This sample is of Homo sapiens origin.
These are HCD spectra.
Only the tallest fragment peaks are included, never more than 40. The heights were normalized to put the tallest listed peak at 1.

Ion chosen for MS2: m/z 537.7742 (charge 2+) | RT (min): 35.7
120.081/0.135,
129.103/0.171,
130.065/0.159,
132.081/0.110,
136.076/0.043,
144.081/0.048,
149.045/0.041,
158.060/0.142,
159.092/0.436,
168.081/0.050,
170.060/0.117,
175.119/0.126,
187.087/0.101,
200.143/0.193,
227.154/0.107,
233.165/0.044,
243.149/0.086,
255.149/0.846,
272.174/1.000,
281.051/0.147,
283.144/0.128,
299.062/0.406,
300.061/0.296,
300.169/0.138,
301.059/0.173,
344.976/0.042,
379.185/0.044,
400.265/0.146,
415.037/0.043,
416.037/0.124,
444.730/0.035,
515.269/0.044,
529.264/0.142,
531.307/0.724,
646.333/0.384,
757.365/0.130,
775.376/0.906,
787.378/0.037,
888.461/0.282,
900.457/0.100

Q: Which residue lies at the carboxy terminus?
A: Arginine (R)

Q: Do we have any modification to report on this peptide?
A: Yes, modified as follows: deamidation on Q3.

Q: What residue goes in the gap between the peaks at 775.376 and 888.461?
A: The gap is 113.085, which matches leucine or isoleucine (L/I), residue mass 113.084.

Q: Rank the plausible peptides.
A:
1. WLQ(+0.98)DMKPR (confident)

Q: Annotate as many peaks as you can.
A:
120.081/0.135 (none),
129.103/0.171 (none),
130.065/0.159 (none),
132.081/0.110 (none),
136.076/0.043 (none),
144.081/0.048 (none),
149.045/0.041 (none),
158.060/0.142 (none),
159.092/0.436 (imm W),
168.081/0.050 (none),
170.060/0.117 (none),
175.119/0.126 (y1),
187.087/0.101 (none),
200.143/0.193 (none),
227.154/0.107 (none),
233.165/0.044 (none),
243.149/0.086 (none),
255.149/0.846 (none),
272.174/1.000 (y2),
281.051/0.147 (none),
283.144/0.128 (none),
299.062/0.406 (none),
300.061/0.296 (none),
300.169/0.138 (b2),
301.059/0.173 (none),
344.976/0.042 (none),
379.185/0.044 (y6-H2O(2+)),
400.265/0.146 (y3),
415.037/0.043 (none),
416.037/0.124 (none),
444.730/0.035 (y7(2+)),
515.269/0.044 (none),
529.264/0.142 (p-NH3(2+)),
531.307/0.724 (y4),
646.333/0.384 (y5),
757.365/0.130 (y6-H2O),
775.376/0.906 (y6),
787.378/0.037 (none),
888.461/0.282 (y7),
900.457/0.100 (none)

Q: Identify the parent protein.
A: V-set and transmembrane domain-containing protein 2A (VSTM2A, Q8TAG5), residues 166 to 173.

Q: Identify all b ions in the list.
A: b2.

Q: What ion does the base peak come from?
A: Peak at m/z 272.174, assigned y2: the last 2 residues (PR), charge 1+.